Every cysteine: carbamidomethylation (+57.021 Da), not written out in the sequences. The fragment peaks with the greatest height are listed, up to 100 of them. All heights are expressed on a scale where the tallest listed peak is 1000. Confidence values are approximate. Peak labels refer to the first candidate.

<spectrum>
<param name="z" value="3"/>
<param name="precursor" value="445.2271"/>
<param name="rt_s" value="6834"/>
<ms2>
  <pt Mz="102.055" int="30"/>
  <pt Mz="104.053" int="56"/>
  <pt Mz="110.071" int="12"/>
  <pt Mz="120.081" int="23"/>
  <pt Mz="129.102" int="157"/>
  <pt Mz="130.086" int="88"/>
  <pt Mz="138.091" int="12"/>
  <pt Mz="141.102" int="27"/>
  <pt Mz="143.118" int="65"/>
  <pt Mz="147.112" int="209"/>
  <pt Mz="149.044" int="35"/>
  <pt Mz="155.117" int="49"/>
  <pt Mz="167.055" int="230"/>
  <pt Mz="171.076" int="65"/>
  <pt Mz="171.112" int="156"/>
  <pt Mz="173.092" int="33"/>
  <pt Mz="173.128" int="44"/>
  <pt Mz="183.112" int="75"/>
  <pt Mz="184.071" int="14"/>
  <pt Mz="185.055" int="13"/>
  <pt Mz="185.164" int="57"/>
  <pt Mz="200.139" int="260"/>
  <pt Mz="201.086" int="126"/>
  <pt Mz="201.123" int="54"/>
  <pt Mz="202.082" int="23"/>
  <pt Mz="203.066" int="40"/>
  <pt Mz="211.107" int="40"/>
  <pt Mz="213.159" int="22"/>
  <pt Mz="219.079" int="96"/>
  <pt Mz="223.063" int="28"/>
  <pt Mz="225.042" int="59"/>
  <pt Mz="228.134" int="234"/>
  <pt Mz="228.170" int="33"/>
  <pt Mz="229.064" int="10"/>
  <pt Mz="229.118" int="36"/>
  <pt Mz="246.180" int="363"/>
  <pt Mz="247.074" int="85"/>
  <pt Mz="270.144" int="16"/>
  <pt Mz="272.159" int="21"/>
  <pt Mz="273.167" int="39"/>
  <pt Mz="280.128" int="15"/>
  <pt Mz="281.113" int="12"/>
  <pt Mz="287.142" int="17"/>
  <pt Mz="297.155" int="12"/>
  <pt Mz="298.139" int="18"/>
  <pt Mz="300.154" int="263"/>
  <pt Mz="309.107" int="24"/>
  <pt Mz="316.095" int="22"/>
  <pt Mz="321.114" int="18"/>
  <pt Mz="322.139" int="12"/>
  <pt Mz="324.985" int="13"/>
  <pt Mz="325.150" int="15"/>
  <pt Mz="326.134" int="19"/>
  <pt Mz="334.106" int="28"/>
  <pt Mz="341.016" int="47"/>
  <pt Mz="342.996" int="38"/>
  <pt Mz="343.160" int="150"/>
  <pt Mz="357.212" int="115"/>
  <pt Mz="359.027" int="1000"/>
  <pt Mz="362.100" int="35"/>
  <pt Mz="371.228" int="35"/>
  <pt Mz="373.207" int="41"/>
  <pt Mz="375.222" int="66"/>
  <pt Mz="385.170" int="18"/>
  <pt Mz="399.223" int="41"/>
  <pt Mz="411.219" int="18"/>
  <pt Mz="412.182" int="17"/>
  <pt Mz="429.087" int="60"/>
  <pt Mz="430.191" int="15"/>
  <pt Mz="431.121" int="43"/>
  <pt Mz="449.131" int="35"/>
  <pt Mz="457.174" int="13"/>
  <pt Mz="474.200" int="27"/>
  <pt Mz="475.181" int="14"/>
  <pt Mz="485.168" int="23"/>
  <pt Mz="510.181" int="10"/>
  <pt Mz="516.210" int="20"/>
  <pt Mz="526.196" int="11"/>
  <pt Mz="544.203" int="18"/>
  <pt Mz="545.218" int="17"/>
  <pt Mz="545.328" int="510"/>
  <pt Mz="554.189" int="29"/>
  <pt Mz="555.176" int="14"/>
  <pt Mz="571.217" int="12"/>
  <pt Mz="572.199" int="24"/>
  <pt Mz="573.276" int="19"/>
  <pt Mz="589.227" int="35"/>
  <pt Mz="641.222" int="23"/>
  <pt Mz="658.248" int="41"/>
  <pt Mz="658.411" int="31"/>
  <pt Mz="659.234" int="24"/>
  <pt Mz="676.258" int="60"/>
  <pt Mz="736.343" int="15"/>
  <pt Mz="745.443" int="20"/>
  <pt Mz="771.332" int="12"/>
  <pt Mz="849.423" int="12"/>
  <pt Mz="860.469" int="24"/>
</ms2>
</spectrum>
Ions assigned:
545.328 y5+
246.180 y2+
300.154 internal VAE
200.139 a2+
228.134 b2+
147.112 y1+
129.102 y1-H2O+
343.160 b3+
357.212 y3-H2O+
130.086 y1-NH3+
375.222 y3+
676.258 b6+
104.053 Imm-M
399.223 internal VAEV
658.248 b6-H2O+
211.107 b2-NH3+
273.167 y5++
589.227 b5+
371.228 internal SIVA
362.100 internal DMD
449.131 internal DMDS
228.170 y2-H2O+
658.411 y6+
102.055 Imm-E
334.106 internal MDS
474.200 b4+
659.234 b6-NH3+
572.199 b5-NH3+
860.469 y8+
316.095 internal MDS-H2O
745.443 y7+
326.134 b3-NH3+
325.150 b3-H2O+
475.181 internal LDMD
457.174 b4-NH3+
571.217 b5-H2O+
771.332 b7-H2O+
Putative IDs:
1. NLDMDSIVAEVK - 99%
Modifications: none | Calculated mass: 1332.6595 Da | Error: -0.0 ppm | Bonds covered: 9 of 11 | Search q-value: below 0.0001 | Measured neutral mass: 1332.659 Da

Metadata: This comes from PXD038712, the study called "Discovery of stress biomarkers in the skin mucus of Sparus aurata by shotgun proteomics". The sample comes from Sparus aurata. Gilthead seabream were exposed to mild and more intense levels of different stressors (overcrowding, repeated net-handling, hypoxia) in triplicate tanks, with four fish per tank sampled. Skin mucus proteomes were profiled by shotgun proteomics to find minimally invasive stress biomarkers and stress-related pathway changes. The protein sample was treated with trypsin for digestion. Spectra were acquired on Q Exactive.